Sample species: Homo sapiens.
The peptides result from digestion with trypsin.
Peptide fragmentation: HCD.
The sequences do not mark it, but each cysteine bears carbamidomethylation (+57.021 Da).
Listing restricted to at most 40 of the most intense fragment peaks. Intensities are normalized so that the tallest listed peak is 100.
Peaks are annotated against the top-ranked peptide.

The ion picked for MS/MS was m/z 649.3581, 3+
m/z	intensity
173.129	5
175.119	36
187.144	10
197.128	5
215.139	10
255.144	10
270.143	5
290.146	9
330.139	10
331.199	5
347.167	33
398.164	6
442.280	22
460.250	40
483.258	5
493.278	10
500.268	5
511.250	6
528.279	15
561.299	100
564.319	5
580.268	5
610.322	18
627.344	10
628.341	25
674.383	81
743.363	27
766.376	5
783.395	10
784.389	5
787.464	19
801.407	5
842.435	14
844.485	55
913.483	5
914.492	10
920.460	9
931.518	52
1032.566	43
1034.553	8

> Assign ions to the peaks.
175.119 = y1+, 290.146 = y2+, 347.167 = y3+, 460.250 = y4+, 561.299 = y5+, 674.383 = y6+, 787.464 = y7+, 844.485 = y8+, 931.518 = y9+, 1032.566 = y10+, 528.279 = b5+, 627.344 = b6+, 801.407 = b8+, 914.492 = b9+, 330.139 = y3-NH3+, 564.319 = y11-H2O++, 398.164 = b4-NH3+, 511.250 = b5-NH3+, 610.322 = b6-NH3+, 783.395 = b8-H2O+, 784.389 = b8-NH3+, 187.144 = int. LT-CO, 197.128 = int. LT-H2O, 215.139 = int. LT

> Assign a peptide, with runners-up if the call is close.
[Carbamyl]-AGKDLVSSLTSGLLTIGDR
Confidence in the match: 0.99

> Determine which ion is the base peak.
m/z 561.299 is y5+: the last 5 residues (TIGDR), charge 1+.

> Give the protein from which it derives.
ATP-citrate synthase (ACLY, P53396), residues 916 to 934.